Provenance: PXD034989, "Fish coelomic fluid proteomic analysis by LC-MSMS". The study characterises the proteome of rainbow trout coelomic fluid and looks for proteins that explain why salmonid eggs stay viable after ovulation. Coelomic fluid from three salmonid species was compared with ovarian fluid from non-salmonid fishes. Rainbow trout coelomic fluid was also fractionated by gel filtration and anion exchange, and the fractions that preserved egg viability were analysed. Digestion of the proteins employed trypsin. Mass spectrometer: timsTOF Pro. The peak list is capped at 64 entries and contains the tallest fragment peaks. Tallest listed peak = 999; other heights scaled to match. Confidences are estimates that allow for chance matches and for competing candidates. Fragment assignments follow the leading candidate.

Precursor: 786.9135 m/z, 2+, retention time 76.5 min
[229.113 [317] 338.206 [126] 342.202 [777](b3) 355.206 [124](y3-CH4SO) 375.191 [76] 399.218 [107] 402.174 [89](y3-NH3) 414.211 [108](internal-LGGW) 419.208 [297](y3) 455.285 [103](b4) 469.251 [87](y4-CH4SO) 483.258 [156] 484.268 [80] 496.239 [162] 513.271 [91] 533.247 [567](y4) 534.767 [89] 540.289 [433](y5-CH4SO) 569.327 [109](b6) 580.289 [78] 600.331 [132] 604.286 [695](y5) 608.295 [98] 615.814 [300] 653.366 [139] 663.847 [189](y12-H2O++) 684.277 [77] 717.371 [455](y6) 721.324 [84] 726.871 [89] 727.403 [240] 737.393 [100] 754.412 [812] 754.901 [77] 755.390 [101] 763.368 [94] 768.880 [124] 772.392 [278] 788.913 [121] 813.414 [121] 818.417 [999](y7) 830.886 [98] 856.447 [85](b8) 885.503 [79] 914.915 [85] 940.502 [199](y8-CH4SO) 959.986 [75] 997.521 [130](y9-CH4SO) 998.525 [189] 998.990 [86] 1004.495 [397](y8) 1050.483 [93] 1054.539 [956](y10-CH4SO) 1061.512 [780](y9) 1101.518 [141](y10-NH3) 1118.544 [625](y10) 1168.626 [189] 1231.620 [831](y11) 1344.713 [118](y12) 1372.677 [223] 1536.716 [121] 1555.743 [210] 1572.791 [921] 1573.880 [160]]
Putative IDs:
1. VELLGGWTLANPM(+15.99)R (99%)
Molecular formula: C70H113N19O20S
Calculated monoisotopic mass: 1571.8130 Da
Explained intensity: 58%
Bond coverage: 10 of 13
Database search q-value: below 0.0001